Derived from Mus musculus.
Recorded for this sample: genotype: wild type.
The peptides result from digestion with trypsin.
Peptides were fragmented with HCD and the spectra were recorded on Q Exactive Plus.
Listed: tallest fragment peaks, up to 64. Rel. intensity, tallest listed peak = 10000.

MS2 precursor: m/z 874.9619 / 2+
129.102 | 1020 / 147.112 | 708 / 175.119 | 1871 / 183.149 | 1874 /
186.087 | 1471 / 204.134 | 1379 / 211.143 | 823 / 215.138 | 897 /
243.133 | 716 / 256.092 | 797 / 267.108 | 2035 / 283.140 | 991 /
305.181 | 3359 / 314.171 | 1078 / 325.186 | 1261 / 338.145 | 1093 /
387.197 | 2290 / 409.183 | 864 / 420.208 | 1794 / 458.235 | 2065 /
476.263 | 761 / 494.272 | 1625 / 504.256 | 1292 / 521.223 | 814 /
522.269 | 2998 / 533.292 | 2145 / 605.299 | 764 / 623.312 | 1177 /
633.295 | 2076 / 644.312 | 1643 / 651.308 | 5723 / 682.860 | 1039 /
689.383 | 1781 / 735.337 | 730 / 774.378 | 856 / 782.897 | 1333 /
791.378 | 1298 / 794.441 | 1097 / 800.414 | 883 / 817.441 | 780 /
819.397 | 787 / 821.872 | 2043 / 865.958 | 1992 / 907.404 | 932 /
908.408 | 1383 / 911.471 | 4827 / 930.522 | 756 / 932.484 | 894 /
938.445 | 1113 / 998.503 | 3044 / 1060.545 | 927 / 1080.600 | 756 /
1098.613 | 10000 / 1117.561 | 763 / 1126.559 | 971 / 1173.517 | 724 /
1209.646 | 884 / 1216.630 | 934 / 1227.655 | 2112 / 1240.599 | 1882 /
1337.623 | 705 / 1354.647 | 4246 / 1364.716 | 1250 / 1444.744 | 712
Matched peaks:
y1 +K: 147.11
y2 +G: 204.13
y3 +T: 305.18
y4 +D: 420.21
y5 +L: 533.29
y7 +GV: 689.38
y8 +Q: 817.44
y9 +I: 930.52
y11 +PA: 1098.61
y12 +E: 1227.66
y13 +H: 1364.72
y13++: 682.86
b2 +EL: 243.13
b3 +A: 314.17
b5 +AH: 522.27
b6 +E: 651.31
b8 +PA: 819.40
b9 +I: 932.48
b10 +Q: 1060.55
b11 +G: 1117.56
b12 +V: 1216.63
b14 +LD: 1444.74
y1-H2O: 129.10
y8-NH3: 800.41
y11-H2O: 1080.60
y12-H2O: 1209.65
b5-H2O: 504.26
b6-H2O: 633.30
a2: 215.14
a5: 494.27
a6: 623.31
p-H2O++: 865.96
int. QG: 186.09
int. HE: 267.11
int. AHE: 338.15
int. AAHE: 409.18
Proposed peptides: {"ELAAHEPAIQGVLDTGK": "high"}
Modifications: none
Formula: C76H125N21O26
Calculated mass: 1747.9105 Da
Intensity explained: 58%
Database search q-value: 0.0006
Protein's organism: Mus musculus